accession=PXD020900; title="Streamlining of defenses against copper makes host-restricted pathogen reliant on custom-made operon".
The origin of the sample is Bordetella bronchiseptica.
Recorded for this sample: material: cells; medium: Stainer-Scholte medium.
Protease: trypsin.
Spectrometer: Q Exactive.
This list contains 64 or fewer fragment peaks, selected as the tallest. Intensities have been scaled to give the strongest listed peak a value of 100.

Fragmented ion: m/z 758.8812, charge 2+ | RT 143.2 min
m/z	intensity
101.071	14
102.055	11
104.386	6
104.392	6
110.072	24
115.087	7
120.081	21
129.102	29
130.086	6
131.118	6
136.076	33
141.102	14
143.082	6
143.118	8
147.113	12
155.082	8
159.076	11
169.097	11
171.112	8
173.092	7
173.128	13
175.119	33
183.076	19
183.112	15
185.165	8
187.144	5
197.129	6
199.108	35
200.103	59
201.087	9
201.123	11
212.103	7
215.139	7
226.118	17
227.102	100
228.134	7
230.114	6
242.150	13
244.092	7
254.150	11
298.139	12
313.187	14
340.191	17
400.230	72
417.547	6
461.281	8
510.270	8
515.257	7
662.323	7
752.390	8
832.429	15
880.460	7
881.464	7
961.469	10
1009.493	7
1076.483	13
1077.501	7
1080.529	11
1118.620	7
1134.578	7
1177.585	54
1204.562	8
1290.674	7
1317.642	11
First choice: AQLQDEGLFDPQR
ID confidence: 90%
Calculated mass: 1515.7318 Da; Intensity explained: 31%; Cleavages seen: 8 of 12; Source protein: Exodeoxyribonuclease 7 large subunit (xseA, Q7WKU2); Position in protein: 126-138; Neutral mass: 1515.748 Da
Assigned peaks: 175.12: y1 +R; 400.23: y3 +PQ; 515.26: y4 +D; 662.32: y5 +F; 832.43: y7 +GL; 961.47: y8 +E; 1204.56: y10 +QD; 1317.64: y11 +L; 200.10: b2 +AQ; 313.19: b3 +L; 183.08: b2-NH3; 101.07: immonium Q; 102.06: immonium E; 120.08: immonium F